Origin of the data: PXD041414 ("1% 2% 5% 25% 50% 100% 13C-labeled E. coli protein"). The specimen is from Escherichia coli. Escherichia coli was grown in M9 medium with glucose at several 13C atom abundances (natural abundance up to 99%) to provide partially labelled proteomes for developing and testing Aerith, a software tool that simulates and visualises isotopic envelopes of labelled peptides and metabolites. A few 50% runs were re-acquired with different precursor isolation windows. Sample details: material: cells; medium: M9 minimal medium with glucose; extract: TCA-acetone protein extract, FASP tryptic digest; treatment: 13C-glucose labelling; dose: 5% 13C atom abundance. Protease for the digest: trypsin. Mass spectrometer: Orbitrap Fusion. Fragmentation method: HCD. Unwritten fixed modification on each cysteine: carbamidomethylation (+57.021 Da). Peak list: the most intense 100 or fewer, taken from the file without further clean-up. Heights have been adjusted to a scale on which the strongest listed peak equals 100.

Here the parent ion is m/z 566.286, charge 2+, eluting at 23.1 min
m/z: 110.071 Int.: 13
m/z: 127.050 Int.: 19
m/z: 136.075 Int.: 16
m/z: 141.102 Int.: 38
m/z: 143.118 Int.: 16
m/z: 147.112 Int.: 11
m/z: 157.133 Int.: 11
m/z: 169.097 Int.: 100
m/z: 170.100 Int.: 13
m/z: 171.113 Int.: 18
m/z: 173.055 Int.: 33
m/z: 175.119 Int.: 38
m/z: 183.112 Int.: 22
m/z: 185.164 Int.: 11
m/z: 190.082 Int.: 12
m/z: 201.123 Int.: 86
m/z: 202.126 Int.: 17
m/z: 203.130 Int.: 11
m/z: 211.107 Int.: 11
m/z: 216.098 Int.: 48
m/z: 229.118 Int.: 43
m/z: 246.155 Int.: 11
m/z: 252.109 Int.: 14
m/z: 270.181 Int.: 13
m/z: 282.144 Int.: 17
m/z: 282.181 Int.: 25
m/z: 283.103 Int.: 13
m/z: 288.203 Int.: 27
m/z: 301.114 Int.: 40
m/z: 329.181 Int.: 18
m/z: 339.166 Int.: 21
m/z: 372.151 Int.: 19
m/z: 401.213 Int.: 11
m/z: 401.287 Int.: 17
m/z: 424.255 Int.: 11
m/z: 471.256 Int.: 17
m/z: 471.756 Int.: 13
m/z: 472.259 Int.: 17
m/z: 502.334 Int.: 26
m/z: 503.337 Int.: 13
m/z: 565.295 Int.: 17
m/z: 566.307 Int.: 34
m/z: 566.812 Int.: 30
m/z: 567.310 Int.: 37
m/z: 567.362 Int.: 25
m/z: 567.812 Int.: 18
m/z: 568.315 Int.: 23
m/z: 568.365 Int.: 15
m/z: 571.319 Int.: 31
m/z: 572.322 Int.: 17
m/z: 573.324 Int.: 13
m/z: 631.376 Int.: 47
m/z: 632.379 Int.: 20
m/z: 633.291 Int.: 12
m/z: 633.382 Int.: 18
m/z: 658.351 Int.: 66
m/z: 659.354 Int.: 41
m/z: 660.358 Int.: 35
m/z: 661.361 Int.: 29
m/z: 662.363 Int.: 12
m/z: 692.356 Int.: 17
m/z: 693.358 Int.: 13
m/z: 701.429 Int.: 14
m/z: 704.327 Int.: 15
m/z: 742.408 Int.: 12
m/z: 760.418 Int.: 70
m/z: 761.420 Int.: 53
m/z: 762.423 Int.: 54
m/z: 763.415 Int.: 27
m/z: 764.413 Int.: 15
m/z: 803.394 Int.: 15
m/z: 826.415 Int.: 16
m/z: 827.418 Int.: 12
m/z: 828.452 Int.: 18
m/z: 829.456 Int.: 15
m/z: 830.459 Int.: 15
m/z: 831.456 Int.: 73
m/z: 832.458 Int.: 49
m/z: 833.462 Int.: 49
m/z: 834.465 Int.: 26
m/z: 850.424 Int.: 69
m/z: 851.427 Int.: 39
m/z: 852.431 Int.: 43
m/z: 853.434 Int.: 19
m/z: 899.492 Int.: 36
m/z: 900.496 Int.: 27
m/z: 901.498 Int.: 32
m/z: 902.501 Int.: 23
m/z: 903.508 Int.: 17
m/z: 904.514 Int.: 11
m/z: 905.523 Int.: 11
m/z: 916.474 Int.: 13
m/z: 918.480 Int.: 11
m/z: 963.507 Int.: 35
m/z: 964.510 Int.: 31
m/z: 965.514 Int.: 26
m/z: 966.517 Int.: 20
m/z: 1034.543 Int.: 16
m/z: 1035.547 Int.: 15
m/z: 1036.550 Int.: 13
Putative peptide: GDQAEETILR (0.99)
PTMs: none | Molecular formula: C46H78N14O19 | Monoisotopic mass: 1130.5568 Da | Matched intensity: 26% | Bond coverage: 8 of 9 | Neutral mass: 1130.557 Da | Stretches of unproven order: G1-D2
Ion assignments: 173.055 b2, 175.119 y1, 283.103 b3-H2O, 288.203 y2, 301.114 b3, 372.151 b4, 401.287 y3, 471.256 y8-H2O²⁺, 471.756 y8-H2O²⁺ isotope, 502.334 y4, 503.337 y4 isotope, 631.376 y5, 632.379 y5 isotope, 742.408 y6-H2O, 760.418 y6, 761.420 y6 isotope, 831.456 y7, 832.458 y7 isotope, 833.462 y7 2nd isotope, 834.465 y7 3rd isotope